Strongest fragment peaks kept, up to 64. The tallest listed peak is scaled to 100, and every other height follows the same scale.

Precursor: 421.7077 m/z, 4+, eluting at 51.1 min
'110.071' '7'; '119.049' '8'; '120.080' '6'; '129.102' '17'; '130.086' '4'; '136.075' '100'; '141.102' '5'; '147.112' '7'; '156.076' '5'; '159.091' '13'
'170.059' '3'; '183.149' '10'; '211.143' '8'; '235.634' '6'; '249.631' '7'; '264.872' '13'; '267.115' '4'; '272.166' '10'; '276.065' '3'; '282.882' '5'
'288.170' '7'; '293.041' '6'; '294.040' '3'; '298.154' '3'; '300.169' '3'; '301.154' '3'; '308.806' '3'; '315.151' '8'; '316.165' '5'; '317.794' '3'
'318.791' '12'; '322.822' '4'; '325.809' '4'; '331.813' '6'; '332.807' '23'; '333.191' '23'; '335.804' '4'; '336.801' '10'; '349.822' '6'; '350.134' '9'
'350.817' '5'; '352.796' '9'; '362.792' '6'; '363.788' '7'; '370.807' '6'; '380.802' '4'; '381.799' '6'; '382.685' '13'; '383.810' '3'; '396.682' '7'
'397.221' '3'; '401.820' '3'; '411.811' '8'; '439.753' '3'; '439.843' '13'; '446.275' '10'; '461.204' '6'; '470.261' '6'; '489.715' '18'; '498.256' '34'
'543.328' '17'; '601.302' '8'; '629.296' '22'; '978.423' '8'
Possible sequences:
1) GRFHMYEGYPLWK | 0.99
Modified residues: none
Bond coverage: 9 of 12
Source protein: Purine nucleoside phosphorylase (PNP, P00491)
Protein positions: 83-95
Neutral mass: 1682.802 Da
Residues whose order the peaks leave open: G1-H4
Assigned peaks: 110.071 is immonium H, 120.080 is immonium F, 129.102 is y1-H2O, 130.086 is y1-NH3, 136.075 is immonium Y, 147.112 is y1, 159.091 is immonium W, 183.149 is int PL-CO, 211.143 is int PL, 249.631 is b4(2+), 272.166 is y4(2+), 300.169 is int LW, 315.151 is b5(2+), 316.165 is y2-NH3, 333.191 is y2, 350.134 is int YEG, 396.682 is b6(2+), 397.221 is int PLW, 446.275 is y3, 461.204 is b7(2+), 470.261 is a4, 489.715 is b8(2+), 498.256 is b4, 543.328 is y4, 601.302 is a5, 629.296 is b5, 978.423 is b8

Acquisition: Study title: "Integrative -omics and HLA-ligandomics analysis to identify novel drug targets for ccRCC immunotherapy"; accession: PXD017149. This sample is of Homo sapiens origin. Sample conditions: material: tumor tissue; clinical group: clear cell renal cell carcinoma; extract: HLA class II peptides (Tü39 and L243 immunoprecipitation). Keep in mind that nobody digested this sample with a protease before measuring it. The instrument in this experiment was LTQ Orbitrap; ions were fragmented by HCD.